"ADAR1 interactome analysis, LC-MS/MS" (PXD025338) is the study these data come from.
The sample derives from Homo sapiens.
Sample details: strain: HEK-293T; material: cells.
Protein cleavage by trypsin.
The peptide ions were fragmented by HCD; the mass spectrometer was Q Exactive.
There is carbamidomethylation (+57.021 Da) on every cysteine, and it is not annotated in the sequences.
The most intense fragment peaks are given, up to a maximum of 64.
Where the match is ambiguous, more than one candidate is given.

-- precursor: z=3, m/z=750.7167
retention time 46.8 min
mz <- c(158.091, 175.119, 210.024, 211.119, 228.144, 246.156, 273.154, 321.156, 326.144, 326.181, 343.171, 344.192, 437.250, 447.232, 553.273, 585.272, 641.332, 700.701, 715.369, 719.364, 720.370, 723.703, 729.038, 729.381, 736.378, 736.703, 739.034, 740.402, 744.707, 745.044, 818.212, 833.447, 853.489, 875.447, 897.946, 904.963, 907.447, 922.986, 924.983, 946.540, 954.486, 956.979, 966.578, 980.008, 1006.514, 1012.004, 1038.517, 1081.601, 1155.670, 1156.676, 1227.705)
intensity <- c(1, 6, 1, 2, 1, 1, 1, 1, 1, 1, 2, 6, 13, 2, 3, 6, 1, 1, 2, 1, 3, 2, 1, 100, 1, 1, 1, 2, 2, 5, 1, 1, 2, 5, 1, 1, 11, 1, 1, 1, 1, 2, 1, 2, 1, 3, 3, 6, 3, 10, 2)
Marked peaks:
  175.119 y1
  437.250 y3
  447.232 y7 2+
  585.272 y9 2+
  897.946 y15 2+
  954.486 y16 2+
  1012.004 y17 2+
  228.144 b2
  343.171 b3
  641.332 b6
  740.402 b7
  853.489 b8
  966.578 b9
  1081.601 b10
  907.447 b16 2+
  956.979 b17 2+
  1038.517 b18 2+
  158.091 y1-NH3
  321.156 y2-NH3
  875.447 y7-H2O
  211.119 b2-NH3
  326.144 b3-NH3
  553.273 b5-NH3
  729.381 precursor-CH4SO 3+
  744.707 precursor-H2O 3+
  745.044 precursor-NH3 3+
Call: ARDINAVLIDM[Oxidation]ERQGDVYR
Certainty: 0.99
Not ruled out: n/a
PTMs: oxidation on M11
Intensity explained: 78%
Backbone bonds with an ion: 12 of 18
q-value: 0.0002
Protein match: Double-stranded RNA-specific adenosine deaminase (ADAR, P55265)
Position in protein: 327-345
Protein's organism: Homo sapiens
Stretches of unproven order: A1-R2, N5-A6, M11-E12, R13-D16
Another precursor seems to contribute: SGKAPILIATDVASR [z=2] - b3 273.154, b4 344.192, y7 719.364, y11 1155.670